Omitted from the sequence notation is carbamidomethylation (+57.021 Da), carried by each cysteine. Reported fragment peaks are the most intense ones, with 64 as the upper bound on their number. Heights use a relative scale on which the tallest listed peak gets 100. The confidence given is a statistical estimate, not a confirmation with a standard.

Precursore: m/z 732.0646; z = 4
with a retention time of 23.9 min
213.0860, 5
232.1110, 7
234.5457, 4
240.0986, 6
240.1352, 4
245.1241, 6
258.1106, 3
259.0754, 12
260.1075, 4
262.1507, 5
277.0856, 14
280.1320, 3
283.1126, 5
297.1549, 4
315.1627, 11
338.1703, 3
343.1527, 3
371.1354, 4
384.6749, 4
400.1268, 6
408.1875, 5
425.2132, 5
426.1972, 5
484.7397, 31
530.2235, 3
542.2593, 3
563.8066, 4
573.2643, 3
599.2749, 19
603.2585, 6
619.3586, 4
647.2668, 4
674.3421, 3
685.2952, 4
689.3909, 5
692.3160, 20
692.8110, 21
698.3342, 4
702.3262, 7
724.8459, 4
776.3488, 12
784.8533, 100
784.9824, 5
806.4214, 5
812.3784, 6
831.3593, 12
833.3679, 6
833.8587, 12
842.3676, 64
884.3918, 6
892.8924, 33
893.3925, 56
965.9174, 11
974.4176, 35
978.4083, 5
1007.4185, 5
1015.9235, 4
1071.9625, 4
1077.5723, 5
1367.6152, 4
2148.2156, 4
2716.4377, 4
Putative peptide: GKEQCVEM[+15.9949]YTDGQWNDRNCLYSR
Estimated confidence: almost certain, 99%
Modifications: oxidation on M8
Chemical formula: C120H181N37O43S3
Theoretical neutral mass: 2924.2276 Da
Intensity explained: 81%
Bonds covered: 16 of 22
Residues the ladder does not order: G1-E3, Q4-C5, G12-Q13, C19-L20, S22-R23
Annotated peaks:
213.0860, 5 "n/a"
232.1110, 7 "int CV-CO"
234.5457, 4 "n/a"
240.0986, 6 "int EQ-H2O"
240.1352, 4 "n/a"
245.1241, 6 "y2-NH3"
258.1106, 3 "int EQ"
259.0754, 12 "int EM[+15.9949]-H2O"
260.1075, 4 "int CV"
262.1507, 5 "y2"
277.0856, 14 "int EM[+15.9949]"
280.1320, 3 "n/a"
283.1126, 5 "n/a"
297.1549, 4 "b3-H2O"
315.1627, 11 "b3"
338.1703, 3 "n/a"
343.1527, 3 "b6-NH3(2+)"
371.1354, 4 "n/a"
384.6749, 4 "n/a"
400.1268, 6 "n/a"
408.1875, 5 "y3-NH3"
425.2132, 5 "y3"
426.1972, 5 "b4-NH3"
484.7397, 31 "y7(2+)"
530.2235, 3 "n/a"
542.2593, 3 "y8(2+)"
563.8066, 4 "n/a"
573.2643, 3 "n/a"
599.2749, 19 "y9(2+)"
603.2585, 6 "b5"
619.3586, 4 "n/a"
647.2668, 4 "n/a"
674.3421, 3 "n/a"
685.2952, 4 "b6-NH3"
689.3909, 5 "n/a"
692.3160, 20 "y10(2+)"
692.8110, 21 "n/a"
698.3342, 4 "y5"
702.3262, 7 "b6"
724.8459, 4 "n/a"
776.3488, 12 "y12-NH3(2+)"
784.8533, 100 "y12(2+)"
784.9824, 5 "n/a"
806.4214, 5 "n/a"
812.3784, 6 "y6"
831.3593, 12 "b7"
833.3679, 6 "y13-H2O(2+)"
833.8587, 12 "y13-NH3(2+)"
842.3676, 64 "y13(2+)"
884.3918, 6 "y14-NH3(2+)"
892.8924, 33 "y14(2+)"
893.3925, 56 "y14(2+) isotope"
965.9174, 11 "y15-NH3(2+)"
974.4176, 35 "y15(2+)"
978.4083, 5 "b8"
1007.4185, 5 "n/a"
1015.9235, 4 "n/a"
1071.9625, 4 "n/a"
1077.5723, 5 "n/a"
1367.6152, 4 "n/a"
2148.2156, 4 "n/a"
2716.4377, 4 "n/a"

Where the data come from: The sample is from Homo sapiens. The digest was prepared with trypsin. Fragmented by HCD.